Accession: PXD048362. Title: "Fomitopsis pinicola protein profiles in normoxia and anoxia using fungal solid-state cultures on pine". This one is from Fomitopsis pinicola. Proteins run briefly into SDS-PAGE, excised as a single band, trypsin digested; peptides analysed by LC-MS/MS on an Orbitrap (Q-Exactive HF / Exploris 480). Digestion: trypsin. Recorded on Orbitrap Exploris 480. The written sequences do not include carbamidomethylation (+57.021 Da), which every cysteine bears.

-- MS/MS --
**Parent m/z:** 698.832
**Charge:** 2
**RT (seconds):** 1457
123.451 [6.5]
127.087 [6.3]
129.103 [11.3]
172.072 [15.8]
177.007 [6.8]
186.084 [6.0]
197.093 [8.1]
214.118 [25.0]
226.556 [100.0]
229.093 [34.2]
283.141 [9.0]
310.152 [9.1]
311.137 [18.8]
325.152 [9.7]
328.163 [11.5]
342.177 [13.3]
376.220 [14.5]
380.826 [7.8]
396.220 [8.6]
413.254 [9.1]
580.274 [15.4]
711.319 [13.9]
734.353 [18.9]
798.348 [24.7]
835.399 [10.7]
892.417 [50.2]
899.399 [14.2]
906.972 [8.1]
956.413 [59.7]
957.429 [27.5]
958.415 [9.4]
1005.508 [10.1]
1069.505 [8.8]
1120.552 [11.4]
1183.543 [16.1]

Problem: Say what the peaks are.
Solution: [(376.220, "y4"), (580.274, "y6 +GM(+15.99)"), (711.319, "y7 +M"), (798.348, "y8 +S"), (899.399, "y9 +T"), (956.413, "y10 +G"), (1069.505, "y11 +L"), (1183.543, "y13 +GG"), (214.118, "b2 +VN"), (328.163, "b4 +GG"), (129.103, "y1-H2O"), (734.353, "y8-CH4SO"), (835.399, "y9-CH4SO"), (892.417, "y10-CH4SO"), (1005.508, "y11-CH4SO"), (197.093, "b2-NH3"), (310.152, "b4-H2O"), (311.137, "b4-NH3"), (229.093, "internal NGG"), (342.177, "internal NGGL")]

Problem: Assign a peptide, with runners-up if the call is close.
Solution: VNGGLGTSMGM(+15.99)TGAK
Confidence: 95%

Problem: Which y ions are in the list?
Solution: y4, y6, y7, y8, y9, y10, y11 and y13.

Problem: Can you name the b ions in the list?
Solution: b2 and b4.